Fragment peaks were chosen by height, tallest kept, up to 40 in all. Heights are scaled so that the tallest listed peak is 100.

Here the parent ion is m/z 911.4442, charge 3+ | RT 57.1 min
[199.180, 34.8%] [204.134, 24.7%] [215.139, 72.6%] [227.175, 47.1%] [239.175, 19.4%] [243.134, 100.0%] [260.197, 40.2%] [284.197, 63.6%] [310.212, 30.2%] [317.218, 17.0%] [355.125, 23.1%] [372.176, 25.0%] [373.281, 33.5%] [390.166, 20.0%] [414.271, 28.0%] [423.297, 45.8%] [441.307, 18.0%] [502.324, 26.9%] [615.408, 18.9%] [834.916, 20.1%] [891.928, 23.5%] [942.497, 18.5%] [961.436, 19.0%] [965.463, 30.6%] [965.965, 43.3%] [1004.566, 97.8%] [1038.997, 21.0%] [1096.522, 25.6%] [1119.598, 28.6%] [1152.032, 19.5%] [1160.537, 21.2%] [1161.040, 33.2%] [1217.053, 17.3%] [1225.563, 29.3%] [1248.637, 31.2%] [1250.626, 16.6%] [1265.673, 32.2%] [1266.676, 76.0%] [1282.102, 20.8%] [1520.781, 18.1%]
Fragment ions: {"y2": 260.197, "y3": 373.281, "y4": 502.324, "y5": 615.408, "y8": 1004.566, "y9": 1119.598, "y10": 1248.637, "y12": 1520.781, "y14++": 891.928, "y15++": 965.463, "y16++": 1038.997, "y18++": 1160.537, "b3": 284.197, "y18-NH3++": 1152.032, "int. LEE": 372.176, "int. PYE": 390.166, "y15++ isotope": 965.965, "y18++ isotope": 1161.040}
Sequence: GILEENFFDM(ox)SK(cam)EDPYELELLK, moderate
Observed mass: 2731.311 Da

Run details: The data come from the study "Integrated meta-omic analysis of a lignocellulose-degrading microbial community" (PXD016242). Recorded for this sample: organism: SEM1b microbial consortium (Ruminiclostridium thermocellum, Coprothermobacter proteolyticus, Methanothermobacter thermautotrophicus and others); material: cells from culture; medium: spruce cellulose medium; time: 23 h. Enzyme: trypsin. Fragmentation: HCD; instrument: Q Exactive.